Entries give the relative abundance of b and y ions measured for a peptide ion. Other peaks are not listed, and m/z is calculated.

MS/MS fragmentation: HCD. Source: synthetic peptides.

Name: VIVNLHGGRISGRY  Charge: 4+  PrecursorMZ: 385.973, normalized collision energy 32
213.160 10 b(2)
334.846 17 y(9)+++
338.182 1 y(2)
372.540 6 y(10)+++
404.725 2 y(7)++
410.555 11 y(11)+++
433.236 40 y(8)++
443.578 14 y(12)+++
481.272 2 y(13)+++
482.236 3 y(4)
501.765 58 y(9)++
558.307 38 y(10)++
595.320 3 y(5)
615.329 100 y(11)++
664.863 26 y(12)++

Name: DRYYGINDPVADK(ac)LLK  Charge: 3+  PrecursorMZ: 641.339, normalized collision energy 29
147.113 14 y(1)
260.197 8 y(2)
272.135 5 b(2)
365.229 3 y(6)++
373.281 5 y(3)
384.687 1 b(6)++
435.199 4 b(3)
441.709 4 b(7)++
463.289 76 y(8)++
499.222 17 b(8)++
520.803 4 y(9)++
543.386 13 y(4)
547.749 9 b(9)++
598.262 20 b(4)
655.283 55 b(5)
658.413 22 y(5)
729.451 100 y(6)
768.367 57 b(6)
828.519 35 y(7)
882.410 27 b(7)
925.572 73 y(8)
997.437 82 b(8)
1040.599 11 y(9)
1154.642 4 y(10)

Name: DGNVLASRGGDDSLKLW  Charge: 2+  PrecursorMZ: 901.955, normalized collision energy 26
205.097 3 y(1)
287.099 7 b(3)
318.181 10 y(2)
386.167 7 b(4)
446.276 10 y(3)
499.251 3 b(5)
559.360 1 y(4)
570.288 2 b(6)
622.779 3 b(13)++
646.392 5 y(5)
679.321 2 b(14)++
709.375 2 y(13)++
743.368 10 b(15)++
761.419 3 y(6)
799.910 100 b(16)++
813.421 4 b(8)
844.442 14 y(16)++
990.489 1 y(9)
1042.491 5 b(11)
1157.518 6 b(12)
1233.622 2 y(11)
1244.550 4 b(13)
1304.659 2 y(12)
1357.634 17 b(14)
1485.729 1 b(15)

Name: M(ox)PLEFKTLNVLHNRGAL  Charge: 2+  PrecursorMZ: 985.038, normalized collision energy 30
245.095 27 b(2)
358.180 35 b(3)
416.262 12 y(4)
487.222 35 b(4)
530.305 35 y(5)
634.291 15 b(5)
667.363 54 y(6)
741.931 19 y(13)++
762.385 12 b(6)
780.448 50 y(7)
806.452 15 y(14)++
855.461 8 b(14)++
862.994 27 y(15)++
879.516 19 y(8)
911.520 19 y(16)++
919.491 15 b(16)++
976.517 77 b(8)
993.559 54 y(9)
1106.643 46 y(10)
1189.629 8 b(10)
1207.691 100 y(11)
1302.713 8 b(11)
1335.786 46 y(12)
1439.771 8 b(12)
1482.854 50 y(13)
1611.897 27 y(14)
1724.981 12 y(15)

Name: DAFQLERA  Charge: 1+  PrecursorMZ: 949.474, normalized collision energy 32
187.071 5 b(2)
246.156 20 y(2)
334.140 19 b(3)
375.199 3 y(3)
462.198 27 b(4)
488.283 7 y(4)
575.282 13 b(5)
704.325 5 b(6)
763.410 18 y(6)
834.447 100 y(7)
860.426 14 b(7)

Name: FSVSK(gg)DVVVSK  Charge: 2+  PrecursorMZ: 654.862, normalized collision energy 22
147.113 12 y(1)
234.145 61 y(2)
235.108 24 b(2)
333.213 41 y(3)
421.208 7 b(4)
432.282 22 y(4)
488.277 28 y(8)++
531.350 12 y(5)
537.811 100 y(9)++
581.327 35 y(10)++
646.377 54 y(6)
663.346 12 b(5)
778.373 10 b(6)
877.441 15 b(7)
888.515 22 y(7)
975.547 90 y(8)
976.510 53 b(8)
1074.615 21 y(9)
1075.578 60 b(9)
1161.647 10 y(10)
1162.610 15 b(10)

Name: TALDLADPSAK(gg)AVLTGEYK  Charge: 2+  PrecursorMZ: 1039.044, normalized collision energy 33
147.113 6 y(1)
173.092 29 b(2)
286.176 11 b(3)
310.176 18 y(2)
401.203 52 b(4)
496.240 13 y(4)
514.287 10 b(5)
585.324 8 b(6)
597.288 25 y(5)
689.372 37 y(12)++
700.351 12 b(7)
710.372 33 y(6)
746.886 3 y(13)++
809.440 17 y(7)
880.477 29 y(8)
884.436 4 b(9)
896.460 5 y(16)++
1122.615 14 y(9)
1193.652 9 y(10)
1280.684 9 y(11)
1377.737 100 y(12)
1492.764 29 y(13)
1563.801 20 y(14)
1676.885 4 y(15)
1791.912 3 y(16)

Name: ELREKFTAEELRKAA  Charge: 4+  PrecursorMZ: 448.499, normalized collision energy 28
145.097 1 y(3)++
161.092 1 y(2)
279.690 16 y(5)++
344.211 2 y(6)++
379.208 6 y(10)+++
402.224 5 b(6)++
408.732 3 y(7)++
421.907 2 y(11)+++
444.251 100 y(8)++
494.775 24 y(9)++
516.955 3 y(13)+++
528.278 1 b(4)
544.302 3 b(13)+++
552.788 1 b(9)++
554.649 3 y(14)+++
558.372 1 y(5)
567.981 8 b(14)+++
568.309 18 y(10)++
617.309 2 b(10)++
656.373 5 b(5)
687.415 1 y(6)
816.457 2 y(7)

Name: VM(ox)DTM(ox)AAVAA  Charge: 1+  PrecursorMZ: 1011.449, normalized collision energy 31
247.111 29 b(2)
362.138 27 b(3)
463.186 36 b(4)
610.221 23 b(5)
681.258 54 b(6)
752.295 100 b(7)
851.364 26 b(8)
922.401 8 b(9)

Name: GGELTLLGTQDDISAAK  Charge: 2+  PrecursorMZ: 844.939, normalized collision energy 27
115.050 3 b(2)
147.113 3 y(1)
218.150 5 y(2)
244.093 20 b(3)
289.187 4 y(3)
357.177 14 b(4)
376.219 16 y(4)
458.225 17 b(5)
489.303 6 y(5)
559.788 2 y(11)++
571.309 24 b(6)
604.330 5 y(6)
616.330 1 y(12)++
666.854 2 y(13)++
684.393 16 b(7)
719.357 7 y(7)
723.396 4 y(14)++
741.414 3 b(8)
847.416 8 y(8)
948.463 16 y(9)
1005.485 100 y(10)
1118.569 45 y(11)
1231.653 16 y(12)
1332.701 11 y(13)

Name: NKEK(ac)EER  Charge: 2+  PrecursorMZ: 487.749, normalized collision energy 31
175.119 16 y(1)
243.145 12 b(2)
304.162 27 y(2)
372.188 7 b(3)
430.727 44 y(6)++
433.204 10 y(3)
542.293 1 b(4)
603.310 50 y(4)
671.336 4 b(5)
732.352 100 y(5)
860.447 5 y(6)

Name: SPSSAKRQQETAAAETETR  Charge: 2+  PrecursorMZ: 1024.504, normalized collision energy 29
175.119 25 y(1)
276.167 100 y(2)
506.257 48 y(4)
558.288 6 b(6)
714.389 15 b(7)
745.863 5 y(13)++
771.879 5 b(15)++
777.374 6 y(7)
822.403 8 b(16)++
845.429 12 y(15)++
848.411 8 y(8)
886.924 8 b(17)++
888.945 6 y(16)++
932.461 32 y(17)++
937.448 6 b(18)++
949.458 37 y(9)
1099.549 28 b(10)
1206.560 8 y(11)
1334.618 12 y(12)
1542.751 22 b(15)
1772.841 28 b(17)
1873.889 6 b(18)